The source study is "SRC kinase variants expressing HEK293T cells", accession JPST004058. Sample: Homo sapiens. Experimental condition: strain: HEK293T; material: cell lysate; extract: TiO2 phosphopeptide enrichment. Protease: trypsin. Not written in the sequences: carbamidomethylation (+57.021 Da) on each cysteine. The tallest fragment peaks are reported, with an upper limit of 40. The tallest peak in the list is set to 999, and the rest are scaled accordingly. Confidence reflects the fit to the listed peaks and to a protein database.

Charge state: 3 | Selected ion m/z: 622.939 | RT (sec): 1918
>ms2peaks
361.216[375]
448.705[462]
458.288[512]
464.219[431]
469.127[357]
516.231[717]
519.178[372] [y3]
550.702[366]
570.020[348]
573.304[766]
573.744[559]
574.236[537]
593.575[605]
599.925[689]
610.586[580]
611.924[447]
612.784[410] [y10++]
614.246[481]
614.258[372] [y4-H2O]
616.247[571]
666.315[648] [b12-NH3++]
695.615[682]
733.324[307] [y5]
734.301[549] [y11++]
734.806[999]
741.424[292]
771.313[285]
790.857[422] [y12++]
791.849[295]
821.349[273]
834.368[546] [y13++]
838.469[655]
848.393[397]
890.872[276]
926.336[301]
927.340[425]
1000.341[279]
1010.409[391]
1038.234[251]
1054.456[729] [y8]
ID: AQSIY[Phospho]GIPHSTLEY[Phospho]K
Conf.: near certain
Cleavages seen: 7 of 14
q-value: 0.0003
Source protein: Ligand-dependent corepressor (LCOR, Q96JN0)
Measured neutral mass: 1865.795 Da